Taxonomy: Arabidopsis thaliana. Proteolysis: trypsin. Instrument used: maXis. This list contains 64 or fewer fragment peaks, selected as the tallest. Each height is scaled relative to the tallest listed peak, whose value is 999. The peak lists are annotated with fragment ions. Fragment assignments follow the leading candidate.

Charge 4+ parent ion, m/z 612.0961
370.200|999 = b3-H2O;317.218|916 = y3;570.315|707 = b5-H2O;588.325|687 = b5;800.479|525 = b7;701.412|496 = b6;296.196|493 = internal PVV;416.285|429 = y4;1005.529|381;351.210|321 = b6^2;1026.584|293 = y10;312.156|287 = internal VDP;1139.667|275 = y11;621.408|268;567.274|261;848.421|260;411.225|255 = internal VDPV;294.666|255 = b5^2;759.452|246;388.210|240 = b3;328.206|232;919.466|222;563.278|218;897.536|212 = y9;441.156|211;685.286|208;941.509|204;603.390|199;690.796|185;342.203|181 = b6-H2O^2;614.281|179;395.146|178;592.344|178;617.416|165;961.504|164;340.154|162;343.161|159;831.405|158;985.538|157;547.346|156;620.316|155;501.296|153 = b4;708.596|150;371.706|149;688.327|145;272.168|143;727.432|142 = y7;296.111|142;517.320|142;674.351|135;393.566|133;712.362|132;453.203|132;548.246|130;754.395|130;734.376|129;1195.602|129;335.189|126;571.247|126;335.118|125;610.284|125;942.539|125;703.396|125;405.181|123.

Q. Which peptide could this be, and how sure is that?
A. HLHLSLVANPSHLEAVDPVVIGK (firm)

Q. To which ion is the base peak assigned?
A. The signal at m/z 370.200 is annotated b3-H2O: the first 3 residues (HLH), charge 1+ after loss of water.

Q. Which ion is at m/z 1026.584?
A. At m/z 1026.584 the ion is y10, which denotes the last 10 residues (EAVDPVVIGK), charge 1+.

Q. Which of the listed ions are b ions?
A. b3, b4, b5, b6 and b7.

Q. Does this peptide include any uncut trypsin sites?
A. The peptide contains none.